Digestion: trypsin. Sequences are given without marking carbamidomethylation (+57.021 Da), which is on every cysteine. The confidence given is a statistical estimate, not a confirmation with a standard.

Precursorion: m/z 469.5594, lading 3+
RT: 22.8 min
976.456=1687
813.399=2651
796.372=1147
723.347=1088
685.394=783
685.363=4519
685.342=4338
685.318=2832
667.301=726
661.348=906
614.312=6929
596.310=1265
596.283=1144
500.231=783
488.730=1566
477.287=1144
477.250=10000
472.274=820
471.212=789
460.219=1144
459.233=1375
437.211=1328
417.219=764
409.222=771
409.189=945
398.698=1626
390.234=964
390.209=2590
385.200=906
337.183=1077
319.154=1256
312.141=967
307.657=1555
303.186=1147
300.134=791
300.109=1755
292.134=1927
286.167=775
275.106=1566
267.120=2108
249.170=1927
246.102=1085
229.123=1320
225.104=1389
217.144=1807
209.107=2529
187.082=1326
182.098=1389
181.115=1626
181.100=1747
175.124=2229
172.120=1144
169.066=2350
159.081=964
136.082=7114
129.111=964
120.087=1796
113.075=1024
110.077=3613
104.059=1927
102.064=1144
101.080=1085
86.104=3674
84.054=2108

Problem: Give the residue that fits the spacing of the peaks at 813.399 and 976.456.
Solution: They sit 163.057 apart, and that matches tyrosine (Y) (residue mass 163.063).

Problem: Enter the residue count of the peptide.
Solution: 13 residues in total.

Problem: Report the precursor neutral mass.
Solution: First m/z − 1.00728, then × 3: 1405.656 Da.

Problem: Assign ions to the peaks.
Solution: 390.209: y4+, 477.250: y5+, 614.312: y6+, 307.657: y6++, 685.342: y7+, 813.399: y8+, 976.456: y9+, 488.730: y9++, 459.233: y5-H2O+, 460.219: y5-NH3+, 596.283: y6-H2O+, 796.372: y8-NH3+, 500.231: int YQAH

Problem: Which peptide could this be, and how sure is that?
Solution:
1) EGMLYQAHSSGAR, 0.99